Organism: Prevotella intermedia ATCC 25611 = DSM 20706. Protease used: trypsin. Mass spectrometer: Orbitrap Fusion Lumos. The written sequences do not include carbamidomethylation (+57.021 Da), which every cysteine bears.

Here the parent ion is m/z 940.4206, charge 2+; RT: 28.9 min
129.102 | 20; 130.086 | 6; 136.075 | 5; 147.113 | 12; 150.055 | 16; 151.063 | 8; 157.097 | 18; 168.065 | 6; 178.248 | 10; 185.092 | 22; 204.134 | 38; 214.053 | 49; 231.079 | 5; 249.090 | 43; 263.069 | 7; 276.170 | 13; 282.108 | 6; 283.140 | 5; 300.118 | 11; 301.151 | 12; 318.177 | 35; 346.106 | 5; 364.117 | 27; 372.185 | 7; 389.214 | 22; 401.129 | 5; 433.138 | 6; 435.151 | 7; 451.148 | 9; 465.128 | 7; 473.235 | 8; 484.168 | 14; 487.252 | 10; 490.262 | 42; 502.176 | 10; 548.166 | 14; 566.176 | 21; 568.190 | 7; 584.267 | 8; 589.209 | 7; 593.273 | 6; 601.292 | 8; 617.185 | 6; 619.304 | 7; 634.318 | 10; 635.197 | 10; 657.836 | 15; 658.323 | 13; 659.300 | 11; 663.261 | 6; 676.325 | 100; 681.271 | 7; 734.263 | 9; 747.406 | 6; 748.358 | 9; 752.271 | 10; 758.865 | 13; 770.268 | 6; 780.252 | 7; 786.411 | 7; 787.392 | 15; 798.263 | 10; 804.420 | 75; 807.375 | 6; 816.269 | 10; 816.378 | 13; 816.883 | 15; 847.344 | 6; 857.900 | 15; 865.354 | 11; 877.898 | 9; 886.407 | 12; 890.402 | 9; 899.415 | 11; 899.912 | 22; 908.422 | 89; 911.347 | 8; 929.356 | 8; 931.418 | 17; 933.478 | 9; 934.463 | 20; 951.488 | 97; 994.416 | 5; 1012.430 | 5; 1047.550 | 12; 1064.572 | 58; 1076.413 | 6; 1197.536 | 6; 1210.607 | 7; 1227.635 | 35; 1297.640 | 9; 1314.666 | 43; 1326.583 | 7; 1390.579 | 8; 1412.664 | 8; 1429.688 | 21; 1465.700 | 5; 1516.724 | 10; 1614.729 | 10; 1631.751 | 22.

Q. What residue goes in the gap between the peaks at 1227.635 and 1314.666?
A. The peaks are 87.031 apart, matching serine (S) with residue mass 87.032.

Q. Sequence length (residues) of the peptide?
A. The peptide is 17 residues long.

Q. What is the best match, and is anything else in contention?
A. TM[+15.9949]DSDSYLFKGETANGK, 0.99

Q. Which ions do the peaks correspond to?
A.
- y7, 676.325
- y9, 951.488
- precursor-CH4SO 2+, 908.422
- y8, 804.420
- y10, 1064.572
- b2, 249.090
- y12, 1314.666
- y5, 490.262
- y2, 204.134
- y3, 318.177
- y11, 1227.635
- b3, 364.117
- y15, 1631.751
- b2-CH4SO, 185.092
- y4, 389.214
- y13, 1429.688
- b5, 566.176
- y9-NH3, 934.463
- y1-H2O, 129.102
- precursor-H2O 2+, 931.418
- y15 2+ 13C, 816.883
- y8-NH3, 787.392
- y12 2+, 657.836
- b5-H2O, 548.166
- y15 2+, 816.378
- internal-FK, 276.170
- y14 2+, 758.865
- y10-NH3, 1047.550
- y1, 147.113
- y3-NH3, 301.151
- b8-CH4SO, 865.354
- y7-NH3, 659.300
- b3-CH4SO, 300.118
- y14, 1516.724
- b5-CH4SO, 502.176
- b7-H2O, 798.263
- b6-H2O, 635.197
- y15-NH3, 1614.729
- b7-CH4SO, 752.271
- b7, 816.269
- b4, 451.148
- y12-NH3, 1297.640
- y9-H2O, 933.478
- y6-H2O, 601.292
- b12, 1390.579
- b8-H2O, 911.347
- b8, 929.356
- y5-NH3, 473.235
- y13-NH3, 1412.664
- y8-H2O, 786.411
- internal-M[+15.9949]DSD, 465.128
- y4-NH3, 372.185
- b12-CH4SO, 1326.583
- y6, 619.304
- y11-NH3, 1210.607
- internal-M[+15.9949]D, 263.069
- b6-CH4SO, 589.209
- y15-H2O 2+, 807.375
- b11-CH4SO, 1197.536
- y1-NH3, 130.086
- b4-H2O, 433.138
- b9, 1076.413
- Imm-Y, 136.075
- b9-CH4SO, 1012.430
- b3-H2O, 346.106
- b2-H2O, 231.079

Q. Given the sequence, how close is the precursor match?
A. Using the theoretical m/z of 940.4226, one obtains an error of -2.1 ppm.

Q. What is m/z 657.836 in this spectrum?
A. That peak, m/z 657.836, is y12 2+: the last 12 residues (SYLFKGETANGK), charge 2+.

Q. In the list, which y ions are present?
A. y1, y2, y3, y4, y5, y6, y7, y8, y9, y10, y11, y12, y13, y14 and y15.